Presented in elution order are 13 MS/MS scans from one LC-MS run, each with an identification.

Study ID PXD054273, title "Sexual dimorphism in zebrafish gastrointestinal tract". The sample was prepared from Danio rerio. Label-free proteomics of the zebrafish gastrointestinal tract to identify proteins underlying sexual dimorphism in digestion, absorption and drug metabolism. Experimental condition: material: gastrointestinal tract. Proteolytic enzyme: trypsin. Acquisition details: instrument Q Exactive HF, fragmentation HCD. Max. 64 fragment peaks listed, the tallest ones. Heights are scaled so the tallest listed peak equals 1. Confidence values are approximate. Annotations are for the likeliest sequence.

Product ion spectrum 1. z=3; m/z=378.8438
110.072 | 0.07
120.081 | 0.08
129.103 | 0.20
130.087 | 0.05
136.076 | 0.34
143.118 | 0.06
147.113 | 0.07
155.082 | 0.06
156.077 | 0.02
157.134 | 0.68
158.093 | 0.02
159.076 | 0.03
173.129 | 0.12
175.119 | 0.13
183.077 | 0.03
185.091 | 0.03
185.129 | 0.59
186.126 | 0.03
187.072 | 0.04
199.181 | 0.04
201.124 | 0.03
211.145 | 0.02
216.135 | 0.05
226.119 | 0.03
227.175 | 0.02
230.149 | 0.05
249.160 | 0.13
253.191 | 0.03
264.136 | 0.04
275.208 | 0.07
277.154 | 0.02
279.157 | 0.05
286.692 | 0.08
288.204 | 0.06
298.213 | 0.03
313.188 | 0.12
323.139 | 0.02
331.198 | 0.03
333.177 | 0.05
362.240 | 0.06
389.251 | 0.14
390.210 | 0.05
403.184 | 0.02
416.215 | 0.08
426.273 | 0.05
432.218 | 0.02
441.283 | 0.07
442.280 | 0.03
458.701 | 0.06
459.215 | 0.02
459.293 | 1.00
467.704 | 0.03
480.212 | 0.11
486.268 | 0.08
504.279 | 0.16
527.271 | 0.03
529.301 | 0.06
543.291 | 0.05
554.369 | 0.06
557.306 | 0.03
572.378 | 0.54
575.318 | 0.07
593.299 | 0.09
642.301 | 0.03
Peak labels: 175.119 (y1); 390.210 (y4); 527.271 (y5); 264.136 (y5++); 642.301 (y6); 403.184 (y7++); 467.704 (y8++); 201.124 (b2); 158.093 (y1-NH3); 458.701 (y8-H2O++); 173.129 (a2); 110.072 (immonium H); 136.076 (immonium Y)
Call: TVEYDHGTGR (confidence 0.90)
Theoretical neutral mass: 1133.5102 Da; Protein match: Mammalian ependymin-related protein 1 (epdr1, Q6DH25); Taxon: Danio rerio

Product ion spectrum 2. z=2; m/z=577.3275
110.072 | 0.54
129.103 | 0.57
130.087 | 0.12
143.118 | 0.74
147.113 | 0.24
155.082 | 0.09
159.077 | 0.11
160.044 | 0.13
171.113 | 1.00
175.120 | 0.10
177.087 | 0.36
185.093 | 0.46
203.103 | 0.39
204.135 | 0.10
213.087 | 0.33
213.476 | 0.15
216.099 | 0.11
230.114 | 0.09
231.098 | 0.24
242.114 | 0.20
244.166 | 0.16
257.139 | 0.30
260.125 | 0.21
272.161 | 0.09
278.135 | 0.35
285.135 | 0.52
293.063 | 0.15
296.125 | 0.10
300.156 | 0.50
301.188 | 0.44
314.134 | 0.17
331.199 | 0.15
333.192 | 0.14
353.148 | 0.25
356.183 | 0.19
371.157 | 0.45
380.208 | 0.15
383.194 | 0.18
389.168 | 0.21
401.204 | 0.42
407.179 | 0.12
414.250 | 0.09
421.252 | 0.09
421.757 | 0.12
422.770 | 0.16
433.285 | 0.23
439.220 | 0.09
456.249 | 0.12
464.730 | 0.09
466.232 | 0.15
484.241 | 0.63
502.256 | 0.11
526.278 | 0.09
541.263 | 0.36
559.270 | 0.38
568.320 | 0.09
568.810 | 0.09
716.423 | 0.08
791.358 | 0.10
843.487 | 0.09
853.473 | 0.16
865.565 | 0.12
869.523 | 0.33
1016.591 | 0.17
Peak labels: 147.113 (y1); 204.135 (y2); 301.188 (y3); 869.523 (y8); 1016.591 (y9); 285.135 (b2); 526.278 (b4); 853.473 (b7); 129.103 (y1-H2O); 130.087 (y1-NH3); 380.208 (b3-H2O); 257.139 (a2); 568.320 (precursor-H2O++); 568.810 (precursor-NH3++); 110.072 (immonium H)
Call: HFLQAQKPGK (confidence 0.99)
Theoretical neutral mass: 1152.6404 Da; Protein match: C-1-tetrahydrofolate synthase, cytoplasmic (mthfd1b, Q7ZVV5); Taxon: Danio rerio

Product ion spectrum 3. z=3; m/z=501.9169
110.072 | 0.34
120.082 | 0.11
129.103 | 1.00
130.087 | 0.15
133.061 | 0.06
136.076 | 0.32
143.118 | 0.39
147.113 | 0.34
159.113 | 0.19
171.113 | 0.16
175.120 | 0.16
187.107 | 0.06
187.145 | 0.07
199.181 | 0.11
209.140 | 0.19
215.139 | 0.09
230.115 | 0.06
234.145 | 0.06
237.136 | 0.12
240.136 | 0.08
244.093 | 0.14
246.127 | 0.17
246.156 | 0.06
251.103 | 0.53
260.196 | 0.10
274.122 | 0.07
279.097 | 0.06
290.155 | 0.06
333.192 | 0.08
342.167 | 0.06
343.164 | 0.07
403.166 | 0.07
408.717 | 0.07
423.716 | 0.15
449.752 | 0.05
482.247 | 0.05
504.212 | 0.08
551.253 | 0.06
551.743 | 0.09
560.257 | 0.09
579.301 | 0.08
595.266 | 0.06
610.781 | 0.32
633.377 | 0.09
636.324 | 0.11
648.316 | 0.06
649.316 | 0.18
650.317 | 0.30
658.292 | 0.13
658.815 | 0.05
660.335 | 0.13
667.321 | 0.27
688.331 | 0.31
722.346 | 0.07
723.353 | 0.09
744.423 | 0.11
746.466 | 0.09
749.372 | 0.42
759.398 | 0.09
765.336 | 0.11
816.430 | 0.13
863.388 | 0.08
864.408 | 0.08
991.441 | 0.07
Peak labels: 147.113 (y1); 234.145 (y2); 863.388 (y7); 991.441 (y8); 560.257 (y9++); 610.781 (y10++); 667.321 (y11++); 171.113 (b2); 129.103 (y1-H2O); 130.087 (y1-NH3); 230.115 (y4-H2O++); 551.253 (y9-H2O++); 551.743 (y9-NH3++); 658.815 (y11-NH3++); 143.118 (a2)
Call: GLLTQQDDRDQSK (confidence 0.99)
Theoretical neutral mass: 1502.7325 Da

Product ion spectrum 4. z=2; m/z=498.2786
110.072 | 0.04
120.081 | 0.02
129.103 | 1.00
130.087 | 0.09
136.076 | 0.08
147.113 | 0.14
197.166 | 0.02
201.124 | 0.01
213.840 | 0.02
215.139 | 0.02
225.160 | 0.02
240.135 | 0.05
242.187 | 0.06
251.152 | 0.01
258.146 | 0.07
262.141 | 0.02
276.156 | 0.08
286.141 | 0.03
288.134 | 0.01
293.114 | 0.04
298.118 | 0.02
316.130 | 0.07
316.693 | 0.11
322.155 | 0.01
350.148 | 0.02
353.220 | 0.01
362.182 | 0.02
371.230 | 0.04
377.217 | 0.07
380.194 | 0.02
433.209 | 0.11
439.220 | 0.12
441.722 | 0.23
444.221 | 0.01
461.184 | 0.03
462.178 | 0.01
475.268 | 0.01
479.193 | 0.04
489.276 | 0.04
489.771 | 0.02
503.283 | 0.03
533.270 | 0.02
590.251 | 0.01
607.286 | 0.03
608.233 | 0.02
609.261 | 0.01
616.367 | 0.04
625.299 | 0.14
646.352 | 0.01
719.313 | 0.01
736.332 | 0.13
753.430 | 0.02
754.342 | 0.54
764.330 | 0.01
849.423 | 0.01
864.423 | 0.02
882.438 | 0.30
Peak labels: 147.113 (y1); 262.141 (y2); 503.283 (y4); 616.367 (y5); 753.430 (y6); 377.217 (y6++); 380.194 (b3); 129.103 (y1-H2O); 130.087 (y1-NH3); 362.182 (b3-H2O); 475.268 (b4-H2O); 215.139 (a2); 489.276 (precursor-H2O++); 489.771 (precursor-NH3++); 110.072 (immonium H)
Call: ELHLIQDK (confidence 0.90)
Theoretical neutral mass: 994.5447 Da; Protein match: Fibronectin type-III domain-containing protein (LOC110437898, A0AB32TFN5); Taxon: Danio rerio

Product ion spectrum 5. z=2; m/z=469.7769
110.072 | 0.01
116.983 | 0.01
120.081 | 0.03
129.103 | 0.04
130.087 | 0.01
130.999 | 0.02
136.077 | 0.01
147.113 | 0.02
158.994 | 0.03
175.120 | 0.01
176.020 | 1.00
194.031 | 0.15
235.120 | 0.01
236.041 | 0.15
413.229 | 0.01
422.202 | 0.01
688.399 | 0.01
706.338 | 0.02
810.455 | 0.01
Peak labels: 147.113 (y1); 810.455 (y6); 129.103 (y1-H2O); 130.087 (y1-NH3); 120.081 (immonium F)
Call: KFQFLQK (confidence 0.90)
Theoretical neutral mass: 937.5385 Da; Protein match: Pre-rRNA 2'-O-ribose RNA methyltransferase FTSJ3 isoform X1 (ftsj3, A0AC58IDS8); Taxon: Danio rerio

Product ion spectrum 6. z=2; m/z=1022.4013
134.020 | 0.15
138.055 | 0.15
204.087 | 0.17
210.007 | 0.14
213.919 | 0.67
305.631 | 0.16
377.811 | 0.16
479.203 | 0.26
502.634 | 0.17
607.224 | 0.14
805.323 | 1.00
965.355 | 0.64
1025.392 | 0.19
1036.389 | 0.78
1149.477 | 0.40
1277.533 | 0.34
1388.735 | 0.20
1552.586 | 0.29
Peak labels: 479.203 (y4); 805.323 (y7); 965.355 (y8); 1036.389 (y9); 1149.477 (y10); 1277.533 (y12); 1552.586 (y14)
Call: GFTGEDC(+57.02)GALAC(+57.02)PNDC(+57.02)SGR (confidence 0.90)
Theoretical neutral mass: 2042.7881 Da; Protein match: Tenascin isoform X1 (tnca, A0AB32TRK9); Taxon: Danio rerio

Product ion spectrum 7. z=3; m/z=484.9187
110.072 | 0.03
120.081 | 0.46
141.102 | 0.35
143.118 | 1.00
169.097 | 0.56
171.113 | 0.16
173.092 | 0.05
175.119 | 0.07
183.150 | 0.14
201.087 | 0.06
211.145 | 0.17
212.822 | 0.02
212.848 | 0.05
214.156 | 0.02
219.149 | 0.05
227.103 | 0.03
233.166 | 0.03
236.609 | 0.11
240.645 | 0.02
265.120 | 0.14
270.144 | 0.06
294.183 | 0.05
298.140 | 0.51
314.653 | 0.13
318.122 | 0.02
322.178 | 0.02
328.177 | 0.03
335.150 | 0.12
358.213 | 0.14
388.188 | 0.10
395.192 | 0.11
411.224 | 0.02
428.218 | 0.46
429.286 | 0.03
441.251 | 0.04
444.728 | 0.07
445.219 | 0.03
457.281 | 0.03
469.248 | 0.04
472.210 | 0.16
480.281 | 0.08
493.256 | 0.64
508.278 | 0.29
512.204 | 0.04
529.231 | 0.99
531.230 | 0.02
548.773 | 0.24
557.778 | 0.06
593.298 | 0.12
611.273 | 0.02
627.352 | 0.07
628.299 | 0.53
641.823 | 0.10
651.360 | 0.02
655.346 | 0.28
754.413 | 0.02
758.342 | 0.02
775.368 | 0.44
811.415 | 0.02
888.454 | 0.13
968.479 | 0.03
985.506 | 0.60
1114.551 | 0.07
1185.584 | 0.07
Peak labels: 175.119 (y1); 335.150 (y2); 472.210 (y3); 236.609 (y3++); 529.231 (y4); 265.120 (y4++); 628.299 (y5); 314.653 (y5++); 775.368 (y6); 388.188 (y6++); 888.454 (y7); 444.728 (y7++); 985.506 (y8); 493.256 (y8++); 1114.551 (y9); 557.778 (y9++); 1185.584 (y10); 593.298 (y10++); 641.823 (y11++); 428.218 (y11+++); 171.113 (b2); 318.122 (y2-NH3); 512.204 (y4-NH3); 611.273 (y5-NH3); 758.342 (y6-NH3); 968.479 (y8-NH3); 548.773 (y9-H2O++); 143.118 (a2); 141.102 (PA-CO internal); 169.097 (PA internal); 173.092 (AE-CO internal); 183.150 (IP-CO internal); 201.087 (AE internal); 211.145 (IP internal); 227.103 (EP internal); 298.140 (PAE internal); 358.213 (PLF internal); 395.192 (PAEP internal); 411.224 (IPAE internal); 457.281 (PLFV internal); 508.278 (PAEPL internal); 651.360 (PLFVGH internal); 655.346 (PAEPLF internal); 110.072 (immonium H); 120.081 (immonium F)
Call: GIPAEPLFVGHC(+57.02)R (confidence 0.99)
Theoretical neutral mass: 1451.7344 Da; Protein match: Beta-hexosaminidase (hexb, A0A8M2BJ34); Taxon: Danio rerio

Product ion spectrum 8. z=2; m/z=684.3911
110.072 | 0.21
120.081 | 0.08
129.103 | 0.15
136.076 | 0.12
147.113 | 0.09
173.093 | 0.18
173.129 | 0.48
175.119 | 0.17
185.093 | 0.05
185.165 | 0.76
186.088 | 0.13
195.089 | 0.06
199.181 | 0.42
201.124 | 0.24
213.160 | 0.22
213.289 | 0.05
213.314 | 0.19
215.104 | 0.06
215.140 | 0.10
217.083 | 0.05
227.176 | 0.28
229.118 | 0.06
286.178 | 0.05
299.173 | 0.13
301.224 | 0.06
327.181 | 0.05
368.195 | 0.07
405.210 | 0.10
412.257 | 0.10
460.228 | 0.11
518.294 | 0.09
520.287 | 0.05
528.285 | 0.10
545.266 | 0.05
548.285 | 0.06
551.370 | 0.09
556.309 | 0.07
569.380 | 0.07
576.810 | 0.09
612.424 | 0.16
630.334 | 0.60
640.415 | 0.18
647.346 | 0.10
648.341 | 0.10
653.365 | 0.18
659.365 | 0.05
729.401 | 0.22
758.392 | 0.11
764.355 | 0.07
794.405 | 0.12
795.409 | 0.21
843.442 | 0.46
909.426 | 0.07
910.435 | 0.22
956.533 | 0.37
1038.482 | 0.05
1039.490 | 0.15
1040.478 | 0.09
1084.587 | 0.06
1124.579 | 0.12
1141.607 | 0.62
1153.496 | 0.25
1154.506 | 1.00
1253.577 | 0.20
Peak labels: 175.119 (y1); 460.228 (y4); 630.334 (y6); 729.401 (y7); 843.442 (y8); 956.533 (y9); 1084.587 (y10); 1141.607 (y11); 227.176 (b2); 412.257 (b4); 1124.579 (y11-NH3); 199.181 (a2); 299.173 (IGQ internal)
Call: LIGQLNVGINGNR (confidence 0.99)
Theoretical neutral mass: 1366.7681 Da; Protein match: Collagen alpha-6(VI) chain isoform X1 (LOC100535278, A0AC58H351); Taxon: Danio rerio

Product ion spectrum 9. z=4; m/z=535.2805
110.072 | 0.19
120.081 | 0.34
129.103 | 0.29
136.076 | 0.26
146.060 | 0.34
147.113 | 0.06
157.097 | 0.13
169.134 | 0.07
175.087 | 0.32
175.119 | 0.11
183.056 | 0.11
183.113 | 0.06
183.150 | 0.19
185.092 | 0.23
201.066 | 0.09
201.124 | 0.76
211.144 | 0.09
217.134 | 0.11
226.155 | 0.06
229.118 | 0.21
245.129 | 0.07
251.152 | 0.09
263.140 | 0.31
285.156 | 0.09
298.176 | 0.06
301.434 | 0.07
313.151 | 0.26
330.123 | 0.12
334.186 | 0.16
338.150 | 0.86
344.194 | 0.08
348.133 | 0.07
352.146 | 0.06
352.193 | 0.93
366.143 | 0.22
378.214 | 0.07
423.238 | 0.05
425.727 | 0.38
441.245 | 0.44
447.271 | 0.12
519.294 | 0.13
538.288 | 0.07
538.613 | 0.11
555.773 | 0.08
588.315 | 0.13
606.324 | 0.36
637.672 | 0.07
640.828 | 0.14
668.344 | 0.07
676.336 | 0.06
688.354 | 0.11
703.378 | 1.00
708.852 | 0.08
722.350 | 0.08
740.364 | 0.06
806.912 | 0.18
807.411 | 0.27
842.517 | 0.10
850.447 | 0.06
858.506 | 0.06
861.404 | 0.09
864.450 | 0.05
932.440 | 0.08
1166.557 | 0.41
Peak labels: 175.119 (y1); 861.404 (y7); 932.440 (y8); 1166.557 (y10); 708.852 (y12++); 806.912 (y14++); 229.118 (b2); 201.124 (a2); 110.072 (immonium H); 807.411 (y14++ iso1)
Call: DLSPLPVHIPHATDDQVQR (confidence 0.90)
Theoretical neutral mass: 2137.0916 Da; Protein match: 2-hydroxyacyl-CoA lyase 2 (ilvbl, Q6NV04); Taxon: Danio rerio

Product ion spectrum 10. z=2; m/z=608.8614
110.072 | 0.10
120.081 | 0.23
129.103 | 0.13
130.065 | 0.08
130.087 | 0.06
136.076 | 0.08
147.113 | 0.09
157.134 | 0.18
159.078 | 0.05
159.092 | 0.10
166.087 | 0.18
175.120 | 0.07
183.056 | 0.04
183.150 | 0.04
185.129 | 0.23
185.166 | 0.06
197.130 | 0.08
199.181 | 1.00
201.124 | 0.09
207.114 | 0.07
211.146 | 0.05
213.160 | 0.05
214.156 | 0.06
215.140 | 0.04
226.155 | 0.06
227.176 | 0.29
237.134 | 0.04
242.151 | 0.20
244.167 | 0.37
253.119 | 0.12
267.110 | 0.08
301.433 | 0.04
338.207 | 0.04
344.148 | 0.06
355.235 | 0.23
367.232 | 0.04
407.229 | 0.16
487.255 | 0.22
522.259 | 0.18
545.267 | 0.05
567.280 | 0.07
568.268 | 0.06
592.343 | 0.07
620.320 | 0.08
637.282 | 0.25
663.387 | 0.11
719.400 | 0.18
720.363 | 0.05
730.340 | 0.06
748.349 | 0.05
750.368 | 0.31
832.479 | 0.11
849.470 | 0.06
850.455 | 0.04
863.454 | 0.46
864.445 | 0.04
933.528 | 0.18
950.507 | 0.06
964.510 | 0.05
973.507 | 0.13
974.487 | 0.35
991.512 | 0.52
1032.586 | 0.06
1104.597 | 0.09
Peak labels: 147.113 (y1); 620.320 (y6); 719.400 (y7); 832.479 (y8); 933.528 (y9); 185.129 (b2); 129.103 (y1-H2O); 130.087 (y1-NH3); 367.232 (b4-H2O); 157.134 (a2)
Call: ALVTIVDTLGSK (confidence 0.90)
Theoretical neutral mass: 1215.7075 Da; Protein match: Integrin alpha-1 isoform X1 (itga1, A0A8M9QKV2); Taxon: Danio rerio

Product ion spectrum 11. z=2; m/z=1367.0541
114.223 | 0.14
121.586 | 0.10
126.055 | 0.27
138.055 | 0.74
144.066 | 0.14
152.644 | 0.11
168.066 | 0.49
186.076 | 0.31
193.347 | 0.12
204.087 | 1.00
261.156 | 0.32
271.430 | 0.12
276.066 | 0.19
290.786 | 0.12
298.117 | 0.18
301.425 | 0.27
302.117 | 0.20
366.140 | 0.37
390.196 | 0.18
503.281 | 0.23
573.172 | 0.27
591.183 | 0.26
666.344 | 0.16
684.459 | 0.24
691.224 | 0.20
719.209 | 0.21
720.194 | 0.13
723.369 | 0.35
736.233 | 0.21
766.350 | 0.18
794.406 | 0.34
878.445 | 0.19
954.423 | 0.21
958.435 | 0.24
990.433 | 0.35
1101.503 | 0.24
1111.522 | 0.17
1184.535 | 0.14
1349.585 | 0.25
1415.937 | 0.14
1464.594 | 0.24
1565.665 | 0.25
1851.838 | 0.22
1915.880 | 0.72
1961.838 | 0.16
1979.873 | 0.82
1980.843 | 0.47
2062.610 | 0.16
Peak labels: 261.156 (y3); 390.196 (y4); 503.281 (y5); 666.344 (y6); 723.369 (y7); 794.406 (y8); 954.423 (y9); 1101.503 (y10); 1349.585 (y12); 1464.594 (y13); 1565.665 (y14); 1979.873 (y18); 990.433 (y18++); 276.066 (b2); 591.183 (b5); 1184.535 (y11-CH4SO); 1961.838 (y18-H2O); 958.435 (y18-CH4SO++); 573.172 (b5-H2O); 736.233 (b6-H2O); 302.117 (PGM(+15.99) internal)
Call: DC(+57.02)NNSYPGM(+15.99)ITDTM(+15.99)FC(+57.02)AGYLEGGK (confidence 0.99)
Theoretical neutral mass: 2732.0863 Da; Protein match: trypsin (prss59.1, F1R894); Taxon: Danio rerio

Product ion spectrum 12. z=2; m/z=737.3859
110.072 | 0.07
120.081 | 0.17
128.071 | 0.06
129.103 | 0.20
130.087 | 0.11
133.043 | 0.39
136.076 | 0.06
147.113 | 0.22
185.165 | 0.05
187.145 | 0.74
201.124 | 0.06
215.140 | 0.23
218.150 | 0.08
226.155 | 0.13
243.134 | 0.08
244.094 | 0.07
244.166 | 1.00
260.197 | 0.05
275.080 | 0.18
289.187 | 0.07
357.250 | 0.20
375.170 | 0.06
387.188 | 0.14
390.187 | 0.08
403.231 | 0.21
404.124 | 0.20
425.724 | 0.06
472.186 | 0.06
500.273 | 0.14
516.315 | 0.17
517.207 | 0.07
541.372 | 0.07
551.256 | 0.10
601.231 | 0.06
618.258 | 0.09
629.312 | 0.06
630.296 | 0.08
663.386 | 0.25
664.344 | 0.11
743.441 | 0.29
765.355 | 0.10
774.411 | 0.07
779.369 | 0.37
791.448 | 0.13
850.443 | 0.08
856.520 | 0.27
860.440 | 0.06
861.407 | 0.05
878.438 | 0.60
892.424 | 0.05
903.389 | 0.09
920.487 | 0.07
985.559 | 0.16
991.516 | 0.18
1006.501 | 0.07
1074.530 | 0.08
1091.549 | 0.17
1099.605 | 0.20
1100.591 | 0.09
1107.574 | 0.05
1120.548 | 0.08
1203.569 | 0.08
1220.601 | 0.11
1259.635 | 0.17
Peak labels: 147.113 (y1); 244.166 (y2); 357.250 (y3); 541.372 (y5); 856.520 (y8); 985.559 (y9); 1099.605 (y10); 1259.635 (y11); 215.140 (b2); 375.170 (b3); 618.258 (b5); 129.103 (y1-H2O); 130.087 (y1-NH3); 226.155 (y2-H2O); 472.186 (b4-NH3); 601.231 (b5-NH3); 187.145 (a2); 387.188 (ISDA internal); 404.124 (C(+57.02)NE internal); 517.207 (LC(+57.02)NE internal); 133.043 (immonium C(cam))
Call: TLC(+57.02)NEISDAIIPK (confidence 0.99)
Theoretical neutral mass: 1472.7545 Da; Protein match: Collagen alpha-6(VI) chain isoform X1 (LOC100535278, A0AC58H351); Taxon: Danio rerio
Another precursor seems to contribute: LGEHNIDVLEGNEQFINAAK, charge 3, m/z 737.70; its peaks: 218.150 (y2); 289.187 (y3); 403.231 (y4); 516.315 (y5); 551.256 (b5); 663.386 (y6); 664.344 (b6); 779.369 (b7); 791.448 (y7); 878.438 (b8); 920.487 (y8); 1091.549 (y10); 1220.601 (y11)

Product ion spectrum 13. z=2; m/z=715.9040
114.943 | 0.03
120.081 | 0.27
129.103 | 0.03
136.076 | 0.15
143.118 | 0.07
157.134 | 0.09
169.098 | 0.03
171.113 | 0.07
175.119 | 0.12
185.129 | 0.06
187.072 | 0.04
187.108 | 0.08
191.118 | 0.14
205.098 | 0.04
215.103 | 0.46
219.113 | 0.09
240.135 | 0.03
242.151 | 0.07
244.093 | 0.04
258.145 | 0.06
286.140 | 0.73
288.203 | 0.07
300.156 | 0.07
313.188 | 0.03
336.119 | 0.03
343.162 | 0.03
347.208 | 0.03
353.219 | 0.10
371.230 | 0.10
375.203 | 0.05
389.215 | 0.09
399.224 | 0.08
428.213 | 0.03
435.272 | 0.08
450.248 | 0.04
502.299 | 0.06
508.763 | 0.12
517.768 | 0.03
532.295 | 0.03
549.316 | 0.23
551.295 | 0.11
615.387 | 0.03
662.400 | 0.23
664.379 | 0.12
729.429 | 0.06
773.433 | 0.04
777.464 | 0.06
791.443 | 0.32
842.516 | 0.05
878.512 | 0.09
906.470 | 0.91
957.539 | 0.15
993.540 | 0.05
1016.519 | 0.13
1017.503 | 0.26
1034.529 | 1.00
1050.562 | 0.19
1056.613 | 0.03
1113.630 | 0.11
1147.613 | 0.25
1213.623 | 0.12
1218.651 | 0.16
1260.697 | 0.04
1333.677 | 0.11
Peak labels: 389.215 (y3); 502.299 (y4); 615.387 (y5); 729.429 (y6); 842.516 (y7); 957.539 (y8); 1056.613 (y9); 1113.630 (y10); 1260.697 (y11); 171.113 (b2); 375.203 (b4); 129.103 (y1-H2O); 258.145 (y2-NH3); 143.118 (a2); 347.208 (a4); 120.081 (immonium F)
Call: VAFGVDLNLLNQK (confidence 0.90)
Theoretical neutral mass: 1429.7929 Da; Protein match: Cholesterol 24-hydroxylase (cyp46a1.1, Q504G3); Taxon: Danio rerio
Another precursor seems to contribute: AFYGDTLITGFAR, charge 2, m/z 716.37; its peaks: 175.119 (y1); 219.113 (b2); 450.248 (y4); 551.295 (y5); 664.379 (y6); 777.464 (y7); 878.512 (y8); 993.540 (y9); 1050.562 (y10); 1213.623 (y11)